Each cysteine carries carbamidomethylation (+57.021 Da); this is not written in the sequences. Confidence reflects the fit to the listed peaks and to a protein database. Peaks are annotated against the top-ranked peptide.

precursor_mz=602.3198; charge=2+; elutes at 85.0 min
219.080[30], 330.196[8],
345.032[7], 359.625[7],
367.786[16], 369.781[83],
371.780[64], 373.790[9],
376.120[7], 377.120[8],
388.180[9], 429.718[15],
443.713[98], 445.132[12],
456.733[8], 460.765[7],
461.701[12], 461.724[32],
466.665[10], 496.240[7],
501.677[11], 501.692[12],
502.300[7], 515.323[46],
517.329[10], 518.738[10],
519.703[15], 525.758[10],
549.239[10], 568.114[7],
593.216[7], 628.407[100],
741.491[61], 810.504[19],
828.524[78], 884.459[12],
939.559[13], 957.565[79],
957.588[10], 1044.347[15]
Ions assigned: 219.080 a2+, 445.132 b4-H2O+, 515.323 y4+, 628.407 y5+, 741.491 y6+, 810.504 y7-H2O+, 828.524 y7+, 939.559 y8-H2O+, 957.565 y8+
Best hit: DMESILQLVR (99%)
Theoretical neutral mass: 1202.6329 Da; Error: -6.5 ppm; Backbone bonds with an ion: 5 of 9; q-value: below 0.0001; Stretches of unproven order: D1-M2, Q7-R10

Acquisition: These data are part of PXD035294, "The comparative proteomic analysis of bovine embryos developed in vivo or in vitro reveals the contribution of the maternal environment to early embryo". The material is from Bos taurus. Pools of 4 embryos lysed and digested with trypsin/LysC using the PreOmics iST kit; one embryo equivalent loaded on an Aurora C18 column, 120 min nanoElute gradient, timsTOF Pro PASEF DDA, spectral-count label-free quantification. Protease: trypsin. For these measurements the instrument was timsTOF.